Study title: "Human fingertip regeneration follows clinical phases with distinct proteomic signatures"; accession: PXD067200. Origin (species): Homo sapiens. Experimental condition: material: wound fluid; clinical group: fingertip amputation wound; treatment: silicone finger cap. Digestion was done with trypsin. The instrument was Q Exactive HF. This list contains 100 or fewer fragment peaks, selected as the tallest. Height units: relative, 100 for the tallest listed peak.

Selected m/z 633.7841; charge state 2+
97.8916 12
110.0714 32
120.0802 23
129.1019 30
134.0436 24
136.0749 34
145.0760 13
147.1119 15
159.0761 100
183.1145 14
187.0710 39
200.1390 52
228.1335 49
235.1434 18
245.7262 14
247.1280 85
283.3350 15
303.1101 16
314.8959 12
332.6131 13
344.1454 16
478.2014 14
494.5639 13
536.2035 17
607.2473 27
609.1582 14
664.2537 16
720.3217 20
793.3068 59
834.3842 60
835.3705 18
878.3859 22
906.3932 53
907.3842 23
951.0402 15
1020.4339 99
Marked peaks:
imm H: 110.0714
y1: 134.0436
a2: 159.0761
b2: 187.0710
LN-CO internal: 200.1390
LN internal: 228.1335
y2: 247.1280
y3-NH3: 344.1454
PDHQ internal: 478.2014
b5: 536.2035
PDHQE internal: 607.2473
b7: 793.3068
b8: 906.3932
b9: 1020.4339
Interpretation: DAPDHQELNLD (99%)
Elemental formula: C52H79N15O22
Monoisotopic mass: 1265.5524 Da
Intensity explained: 61%
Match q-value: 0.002
Protein match: Complement C3 (C3, P01024)
Residues: 1285-1295
Taxon: Homo sapiens
Observed mass: 1265.554 Da
Peptide ends: one end was not made by the enzyme